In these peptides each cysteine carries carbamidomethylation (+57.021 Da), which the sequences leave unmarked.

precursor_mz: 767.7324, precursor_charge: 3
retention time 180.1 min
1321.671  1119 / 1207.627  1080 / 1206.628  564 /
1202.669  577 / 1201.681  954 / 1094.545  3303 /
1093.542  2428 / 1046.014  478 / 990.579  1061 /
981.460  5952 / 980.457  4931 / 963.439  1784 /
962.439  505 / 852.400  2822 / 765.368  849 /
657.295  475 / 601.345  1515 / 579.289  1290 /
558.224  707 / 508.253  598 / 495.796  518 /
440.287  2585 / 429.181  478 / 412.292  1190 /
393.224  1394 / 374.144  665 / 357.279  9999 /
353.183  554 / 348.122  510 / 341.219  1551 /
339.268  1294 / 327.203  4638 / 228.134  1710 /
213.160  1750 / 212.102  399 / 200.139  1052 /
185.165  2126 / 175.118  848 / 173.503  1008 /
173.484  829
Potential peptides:
1. [Gln->pyro-Glu]-QVSMEVISGWPNPQNLLHIR (probable, 90%)
Modified residues: cyclisation to pyroglutamate on the N-terminus; Elemental formula: C103H161N29O29S; Theoretical neutral mass: 2300.1736 Da; Precursor mass error: +0.8 ppm; Backbone bonds with an ion: 6 of 19; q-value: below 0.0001; Protein's organism: Mus musculus; Measured neutral mass: 2300.175 Da
Fragment ions:
601.345,y10^2
990.579,y8
1201.681,y10
175.118,y1
558.224,b5
495.796,y8^2
429.181,b4
657.295,b6
Looks chimeric with: VLNLIQSWADAFR/2 at m/z 766.92, with b2 213.160, b3 327.203, y3 393.224, b4 440.287, y4 508.253, y5 579.289, y6 765.368, y7 852.400, y8 980.457, y9 1093.542, y10 1206.628

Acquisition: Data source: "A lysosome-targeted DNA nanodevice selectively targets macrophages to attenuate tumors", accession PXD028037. The sample comes from Mus musculus. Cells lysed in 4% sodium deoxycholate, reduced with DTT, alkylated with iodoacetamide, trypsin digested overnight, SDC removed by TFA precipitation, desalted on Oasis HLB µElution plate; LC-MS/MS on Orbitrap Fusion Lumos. The proteins underwent trypsin digestion. Recorded with HCD fragmentation (instrument: Orbitrap Fusion Lumos).